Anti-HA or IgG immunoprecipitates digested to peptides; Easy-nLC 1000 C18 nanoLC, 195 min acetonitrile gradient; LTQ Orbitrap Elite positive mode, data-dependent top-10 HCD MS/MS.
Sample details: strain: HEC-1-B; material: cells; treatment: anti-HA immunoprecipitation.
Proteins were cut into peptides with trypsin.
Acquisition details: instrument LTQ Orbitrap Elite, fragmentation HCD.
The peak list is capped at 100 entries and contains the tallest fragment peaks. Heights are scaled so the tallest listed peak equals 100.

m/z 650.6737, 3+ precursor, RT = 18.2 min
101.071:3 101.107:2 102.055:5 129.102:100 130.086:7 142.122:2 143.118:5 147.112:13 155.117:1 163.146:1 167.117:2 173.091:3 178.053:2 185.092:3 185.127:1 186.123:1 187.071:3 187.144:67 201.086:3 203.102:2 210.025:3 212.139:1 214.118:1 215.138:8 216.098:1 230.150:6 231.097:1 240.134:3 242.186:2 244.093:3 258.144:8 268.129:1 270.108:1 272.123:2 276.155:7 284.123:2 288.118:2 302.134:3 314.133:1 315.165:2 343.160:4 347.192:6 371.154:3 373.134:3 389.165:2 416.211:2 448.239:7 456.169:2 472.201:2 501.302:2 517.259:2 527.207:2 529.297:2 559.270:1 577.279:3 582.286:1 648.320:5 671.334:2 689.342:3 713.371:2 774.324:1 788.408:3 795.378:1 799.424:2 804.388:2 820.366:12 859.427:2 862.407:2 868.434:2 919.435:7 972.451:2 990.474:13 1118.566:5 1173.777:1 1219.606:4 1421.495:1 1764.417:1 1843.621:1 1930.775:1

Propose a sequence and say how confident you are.
1. TLKGETTTKAVD[Carbamidomethyl]AETAEK	probable, 90%

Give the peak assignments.
147.112 (y1), 276.155 (y2), 347.192 (y3), 448.239 (y4), 577.279 (y5), 648.320 (y6), 820.366 (y7), 919.435 (y8), 990.474 (y9), 1118.566 (y10), 1219.606 (y11), 804.388 (y15++), 868.434 (y16++), 215.138 (b2), 529.297 (b5), 129.102 (y1-H2O), 130.086 (y1-NH3), 258.144 (y2-H2O), 559.270 (y5-H2O), 795.378 (y15-H2O++), 859.427 (y16-H2O++), 187.144 (a2), 501.302 (a5), 173.091 (int TA), 185.092 (int TT-H2O), 186.123 (int KG), 187.071 (int GE), 201.086 (int AE), 203.102 (int TT), 212.139 (int TK-H2O), 216.098 (int D[Carbamidomethyl]A-CO), 230.150 (int TK), 231.097 (int ET), 242.186 (int LK), 244.093 (int D[Carbamidomethyl]A), 270.108 (int GET-H2O), 272.123 (int VD[Carbamidomethyl]), 284.123 (int AET-H2O), 288.118 (int GET), 302.134 (int AET), 315.165 (int KGE), 343.160 (int AVD[Carbamidomethyl]), 373.134 (int D[Carbamidomethyl]AE), 389.165 (int GETT), 416.211 (int KGET), 472.201 (int VD[Carbamidomethyl]AE), 101.107 (imm K), 102.055 (imm E)

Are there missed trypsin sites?
Cleavage was missed after K3 and K9, for a total of 2.

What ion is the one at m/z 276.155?
m/z 276.155 represents y2, namely the last 2 residues (EK), charge 1+.